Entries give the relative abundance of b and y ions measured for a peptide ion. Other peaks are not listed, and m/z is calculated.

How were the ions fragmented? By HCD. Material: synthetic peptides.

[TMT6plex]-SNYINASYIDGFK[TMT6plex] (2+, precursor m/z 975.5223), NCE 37
mz=317.202 | abundance=170 | annotation=b1; mz=376.276 | abundance=450 | annotation=y1; mz=431.245 | abundance=320 | annotation=b2; mz=523.344 | abundance=90 | annotation=y2; mz=565.308 | abundance=10 | annotation=y8^2; mz=580.366 | abundance=999 | annotation=y3
mz=594.308 | abundance=509 | annotation=b3; mz=695.393 | abundance=220 | annotation=y4; mz=707.393 | abundance=280 | annotation=b4; mz=808.477 | abundance=110 | annotation=y5; mz=821.435 | abundance=260 | annotation=b5; mz=892.473 | abundance=140 | annotation=b6
mz=971.540 | abundance=70 | annotation=y6; mz=979.505 | abundance=120 | annotation=b7; mz=1058.572 | abundance=90 | annotation=y7; mz=1129.609 | abundance=60 | annotation=y8; mz=1142.568 | abundance=50 | annotation=b8; mz=1243.652 | abundance=90 | annotation=y9
mz=1255.652 | abundance=30 | annotation=b9; mz=1356.736 | abundance=30 | annotation=y10; mz=1370.679 | abundance=90 | annotation=b10

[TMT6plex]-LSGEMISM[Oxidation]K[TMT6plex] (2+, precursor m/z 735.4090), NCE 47
mz=343.254 | abundance=539 | annotation=b1; mz=376.276 | abundance=370 | annotation=y1; mz=430.286 | abundance=240 | annotation=b2; mz=487.308 | abundance=230 | annotation=b3; mz=610.343 | abundance=20 | annotation=y3; mz=616.350 | abundance=999 | annotation=b4
mz=747.391 | abundance=420 | annotation=b5; mz=860.475 | abundance=130 | annotation=b6; mz=947.507 | abundance=60 | annotation=b7

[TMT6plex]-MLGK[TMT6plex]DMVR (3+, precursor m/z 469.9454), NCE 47
mz=175.119 | abundance=999 | annotation=y1; mz=203.118 | abundance=180 | annotation=y3^2; mz=274.187 | abundance=90 | annotation=y2; mz=361.211 | abundance=400 | annotation=b1; mz=405.228 | abundance=619 | annotation=y3; mz=444.791 | abundance=150 | annotation=b4^2
mz=467.771 | abundance=30 | annotation=y6^2; mz=474.295 | abundance=140 | annotation=b2; mz=502.304 | abundance=789 | annotation=b5^2; mz=520.255 | abundance=60 | annotation=y4; mz=524.313 | abundance=40 | annotation=y7^2; mz=531.316 | abundance=110 | annotation=b3
mz=567.824 | abundance=30 | annotation=b6^2; mz=1047.618 | abundance=10 | annotation=y7

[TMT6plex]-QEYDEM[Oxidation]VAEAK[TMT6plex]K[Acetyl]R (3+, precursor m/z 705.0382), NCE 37
mz=175.119 | abundance=559 | annotation=y1; mz=345.224 | abundance=110 | annotation=y2; mz=351.745 | abundance=50 | annotation=y3^2; mz=358.229 | abundance=509 | annotation=b1; mz=387.263 | abundance=619 | annotation=y4^2; mz=451.785 | abundance=100 | annotation=y5^2
mz=487.271 | abundance=549 | annotation=b2; mz=536.837 | abundance=280 | annotation=y7^2; mz=610.355 | abundance=30 | annotation=y8^2; mz=650.335 | abundance=290 | annotation=b3; mz=674.876 | abundance=90 | annotation=y9^2; mz=702.482 | abundance=70 | annotation=y3
mz=765.362 | abundance=999 | annotation=b4; mz=773.519 | abundance=210 | annotation=y4; mz=894.404 | abundance=649 | annotation=b5; mz=902.562 | abundance=160 | annotation=y5; mz=969.998 | abundance=50 | annotation=b12^2; mz=973.599 | abundance=310 | annotation=y6
mz=1041.440 | abundance=100 | annotation=b6; mz=1072.668 | abundance=100 | annotation=y7

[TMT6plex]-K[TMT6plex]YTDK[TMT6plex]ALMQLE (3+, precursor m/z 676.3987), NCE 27
mz=148.060 | abundance=318 | annotation=y1; mz=261.145 | abundance=545 | annotation=y2; mz=294.218 | abundance=182 | annotation=b1^2; mz=375.749 | abundance=182 | annotation=b2^2; mz=389.203 | abundance=136 | annotation=y3; mz=426.273 | abundance=136 | annotation=b3^2
mz=483.787 | abundance=999 | annotation=b4^2; mz=520.244 | abundance=45 | annotation=y4; mz=587.428 | abundance=45 | annotation=b1; mz=662.416 | abundance=272 | annotation=b5^2; mz=697.934 | abundance=318 | annotation=b6^2; mz=754.476 | abundance=727 | annotation=b7^2
mz=819.996 | abundance=772 | annotation=b8^2; mz=884.026 | abundance=999 | annotation=b9^2; mz=940.568 | abundance=182 | annotation=b10^2; mz=1061.623 | abundance=227 | annotation=y7

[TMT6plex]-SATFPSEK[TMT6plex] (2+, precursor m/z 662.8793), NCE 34
mz=317.202 | abundance=170 | annotation=b1; mz=376.276 | abundance=549 | annotation=y1; mz=388.239 | abundance=230 | annotation=b2; mz=489.287 | abundance=360 | annotation=b3; mz=505.318 | abundance=70 | annotation=y2; mz=592.350 | abundance=100 | annotation=y3
mz=636.355 | abundance=649 | annotation=b4; mz=689.403 | abundance=999 | annotation=y4; mz=836.472 | abundance=200 | annotation=y5; mz=937.519 | abundance=180 | annotation=y6; mz=949.483 | abundance=170 | annotation=b7

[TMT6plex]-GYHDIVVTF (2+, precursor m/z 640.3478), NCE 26
mz=166.086 | abundance=30 | annotation=y1; mz=267.134 | abundance=130 | annotation=y2; mz=351.674 | abundance=190 | annotation=b4^2; mz=366.202 | abundance=20 | annotation=y3; mz=408.216 | abundance=569 | annotation=b5^2; mz=457.750 | abundance=999 | annotation=b6^2
mz=507.285 | abundance=360 | annotation=b7^2; mz=557.808 | abundance=170 | annotation=b8^2; mz=587.314 | abundance=20 | annotation=b3; mz=702.341 | abundance=80 | annotation=b4; mz=815.425 | abundance=120 | annotation=b5; mz=914.493 | abundance=200 | annotation=b6
mz=1013.562 | abundance=140 | annotation=b7

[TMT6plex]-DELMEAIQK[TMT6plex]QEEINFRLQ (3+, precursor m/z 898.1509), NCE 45
mz=147.076 | abundance=190 | annotation=y1; mz=260.160 | abundance=100 | annotation=y2; mz=345.197 | abundance=859 | annotation=b1; mz=416.262 | abundance=80 | annotation=y3; mz=474.240 | abundance=999 | annotation=b2; mz=563.330 | abundance=110 | annotation=y4
mz=587.324 | abundance=679 | annotation=b3; mz=677.373 | abundance=70 | annotation=y5; mz=718.364 | abundance=440 | annotation=b4; mz=758.926 | abundance=60 | annotation=b9^2; mz=767.433 | abundance=40 | annotation=y10^2; mz=790.457 | abundance=140 | annotation=y6
mz=822.955 | abundance=50 | annotation=b10^2; mz=847.407 | abundance=729 | annotation=b5; mz=887.477 | abundance=60 | annotation=b11^2; mz=918.444 | abundance=529 | annotation=b6; mz=951.998 | abundance=70 | annotation=b12^2; mz=1031.528 | abundance=140 | annotation=b7
mz=1048.542 | abundance=120 | annotation=y8; mz=1159.587 | abundance=120 | annotation=b8; mz=1176.601 | abundance=110 | annotation=y9

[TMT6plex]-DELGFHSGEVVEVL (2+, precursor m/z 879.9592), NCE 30
mz=132.102 | abundance=10 | annotation=y1; mz=231.170 | abundance=30 | annotation=y2; mz=345.197 | abundance=40 | annotation=b1; mz=474.240 | abundance=30 | annotation=b2; mz=508.256 | abundance=110 | annotation=b7^2; mz=536.767 | abundance=80 | annotation=b8^2
mz=601.288 | abundance=999 | annotation=b9^2; mz=644.345 | abundance=40 | annotation=b4; mz=650.822 | abundance=759 | annotation=b10^2; mz=700.356 | abundance=420 | annotation=b11^2; mz=764.878 | abundance=799 | annotation=b12^2; mz=791.414 | abundance=130 | annotation=b5
mz=814.412 | abundance=220 | annotation=b13^2; mz=928.473 | abundance=80 | annotation=b6; mz=1015.505 | abundance=20 | annotation=b7; mz=1201.569 | abundance=30 | annotation=b9; mz=1300.637 | abundance=20 | annotation=b10; mz=1399.706 | abundance=20 | annotation=b11